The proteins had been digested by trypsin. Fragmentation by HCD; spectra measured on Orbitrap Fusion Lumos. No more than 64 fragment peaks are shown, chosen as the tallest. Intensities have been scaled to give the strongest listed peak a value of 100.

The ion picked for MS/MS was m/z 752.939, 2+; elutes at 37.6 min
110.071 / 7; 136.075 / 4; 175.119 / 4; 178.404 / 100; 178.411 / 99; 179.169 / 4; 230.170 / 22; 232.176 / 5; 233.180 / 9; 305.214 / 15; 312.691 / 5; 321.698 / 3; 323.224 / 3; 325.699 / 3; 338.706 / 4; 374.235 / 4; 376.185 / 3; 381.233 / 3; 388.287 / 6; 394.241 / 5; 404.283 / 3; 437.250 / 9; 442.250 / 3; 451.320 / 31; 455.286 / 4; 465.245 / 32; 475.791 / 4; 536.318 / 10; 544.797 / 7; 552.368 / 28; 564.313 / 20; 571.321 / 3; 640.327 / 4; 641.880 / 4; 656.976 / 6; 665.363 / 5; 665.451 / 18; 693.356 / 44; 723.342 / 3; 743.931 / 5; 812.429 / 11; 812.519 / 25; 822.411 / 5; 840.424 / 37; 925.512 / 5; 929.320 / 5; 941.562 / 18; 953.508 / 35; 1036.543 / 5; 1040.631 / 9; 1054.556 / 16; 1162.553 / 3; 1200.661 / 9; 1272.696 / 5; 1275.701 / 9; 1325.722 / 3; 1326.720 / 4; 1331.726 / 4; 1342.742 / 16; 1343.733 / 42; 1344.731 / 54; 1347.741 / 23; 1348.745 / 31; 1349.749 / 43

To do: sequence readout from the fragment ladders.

The neutral mass of the precursor (m/z 752.939, 2+) is 1503.863 Da.

y ladder (C-terminus first), start = water + proton (19.018):
y1 451.320: +432.302 = K(+304.21)
y2 552.368: +101.048 = T
y3 665.451: +113.083 = L/I
y4 812.519: +147.068 = F
y5 941.562: +129.043 = E
y6 1040.631: +99.069 = V
From the last y ion up to MH+: 464.24 = C(+57.02) with the terminal +304.21

b ladder as read from the N-terminus, with a proton (1.007) as the base:
b1 465.245: +464.238 = C(+57.02) with the terminal +304.21
b2 564.313: +99.068 = V
b3 693.356: +129.043 = E
b4 840.424: +147.068 = F
b5 953.508: +113.084 = L/I
b6 1054.556: +101.048 = T
The whole peptide (MH+ - H2O) lies 432.30 above the last b ion, matching K(+304.21)

It matches (tmtpro)-C(cam)VEFLTK(tmtpro), which is 1503.862 Da by calculation. The steps do not tell L from I, so the letters chosen there are not shown by the ladders.

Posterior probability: 99%
Interpreted peaks: 451.320 y(1), 552.368 y(2), 665.451 y(3), 812.519 y(4), 941.562 y(5), 1040.631 y(6), 465.245 b(1), 564.313 b(2), 693.356 b(3), 840.424 b(4), 953.508 b(5), 1054.556 b(6), 822.411 b(4)-H2O, 1036.543 b(6)-H2O, 437.250 a(1), 536.318 a(2), 665.363 a(3), 812.429 a(4), 925.512 a(5), 743.931 precursor-H2O²⁺, 376.185 int(VEF), 305.214 intact tag